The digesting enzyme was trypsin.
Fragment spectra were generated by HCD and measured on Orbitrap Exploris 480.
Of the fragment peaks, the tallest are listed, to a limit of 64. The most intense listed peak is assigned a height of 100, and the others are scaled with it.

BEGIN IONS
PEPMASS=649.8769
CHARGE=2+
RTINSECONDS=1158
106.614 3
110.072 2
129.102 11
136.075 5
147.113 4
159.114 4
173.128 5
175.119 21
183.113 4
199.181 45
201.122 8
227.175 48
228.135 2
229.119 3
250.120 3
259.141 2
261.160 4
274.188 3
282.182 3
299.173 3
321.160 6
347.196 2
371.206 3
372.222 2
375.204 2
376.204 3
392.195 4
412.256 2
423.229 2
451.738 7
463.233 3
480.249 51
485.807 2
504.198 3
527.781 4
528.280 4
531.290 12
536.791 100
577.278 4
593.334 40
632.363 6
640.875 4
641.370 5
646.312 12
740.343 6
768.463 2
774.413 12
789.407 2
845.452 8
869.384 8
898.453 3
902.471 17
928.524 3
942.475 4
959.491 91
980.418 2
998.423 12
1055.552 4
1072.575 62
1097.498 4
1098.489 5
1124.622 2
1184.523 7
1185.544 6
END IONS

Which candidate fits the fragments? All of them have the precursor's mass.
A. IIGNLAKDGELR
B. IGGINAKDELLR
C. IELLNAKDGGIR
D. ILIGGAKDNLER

Selected: D, ILIGGAKDNLER.

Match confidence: near certain
Matched peaks:
m/z 175.119: y1
m/z 199.181: a2
m/z 227.175: b2
m/z 228.135: internal NL
m/z 299.173: internal IGGA
m/z 423.229: y7^2+
m/z 451.738: y8^2+
m/z 480.249: y9^2+
m/z 527.781: y10-18^2+
m/z 528.280: y10-17^2+
m/z 531.290: y4
m/z 536.791: y10^2+
m/z 593.334: y11^2+
m/z 640.875: p-18^2+
m/z 646.312: y5
m/z 768.463: b8
m/z 774.413: y6
m/z 845.452: y7
m/z 902.471: y8
m/z 959.491: y9
m/z 1055.552: y10-17
m/z 1072.575: y10
m/z 1124.622: b11